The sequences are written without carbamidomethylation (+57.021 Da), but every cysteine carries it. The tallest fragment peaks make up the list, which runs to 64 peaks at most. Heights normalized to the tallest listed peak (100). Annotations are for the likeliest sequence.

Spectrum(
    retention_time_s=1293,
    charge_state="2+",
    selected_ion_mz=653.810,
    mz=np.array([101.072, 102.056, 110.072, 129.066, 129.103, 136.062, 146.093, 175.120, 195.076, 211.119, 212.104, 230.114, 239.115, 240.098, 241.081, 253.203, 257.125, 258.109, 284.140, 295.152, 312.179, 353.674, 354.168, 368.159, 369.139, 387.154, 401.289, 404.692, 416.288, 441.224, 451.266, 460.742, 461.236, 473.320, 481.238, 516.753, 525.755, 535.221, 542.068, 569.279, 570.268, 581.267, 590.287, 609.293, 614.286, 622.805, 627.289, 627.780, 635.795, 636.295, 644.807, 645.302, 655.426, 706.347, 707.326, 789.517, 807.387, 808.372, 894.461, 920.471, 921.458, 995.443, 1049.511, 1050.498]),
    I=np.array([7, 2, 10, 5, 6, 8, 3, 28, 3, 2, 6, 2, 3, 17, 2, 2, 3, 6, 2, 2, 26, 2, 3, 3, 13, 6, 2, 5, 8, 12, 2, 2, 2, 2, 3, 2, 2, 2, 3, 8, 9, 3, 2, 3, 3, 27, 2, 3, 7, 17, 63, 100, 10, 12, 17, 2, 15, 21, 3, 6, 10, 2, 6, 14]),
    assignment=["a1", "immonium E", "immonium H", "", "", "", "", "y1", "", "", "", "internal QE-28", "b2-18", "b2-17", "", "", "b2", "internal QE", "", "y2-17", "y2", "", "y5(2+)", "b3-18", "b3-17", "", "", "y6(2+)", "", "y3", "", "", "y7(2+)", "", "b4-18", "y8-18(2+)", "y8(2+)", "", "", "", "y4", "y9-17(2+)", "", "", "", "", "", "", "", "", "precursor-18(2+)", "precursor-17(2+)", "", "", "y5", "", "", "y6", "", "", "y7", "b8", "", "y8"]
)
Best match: QQELTHQ(+0.98)EHR (0.98)
Monoisotopic mass: 1305.6062 Da; Matched intensity: 67%; Bonds covered: 8 of 9; Protein: Vinculin (VCL, P18206); Location: 179-188; Organism: Homo sapiens; Measured neutral mass: 1305.605 Da

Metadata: Derived from Homo sapiens. Experimental condition: material: cells; extract: HLA class I bound peptides (immunoprecipitation); fraction: SCX fraction 2. MS/MS fragmentation: HCD.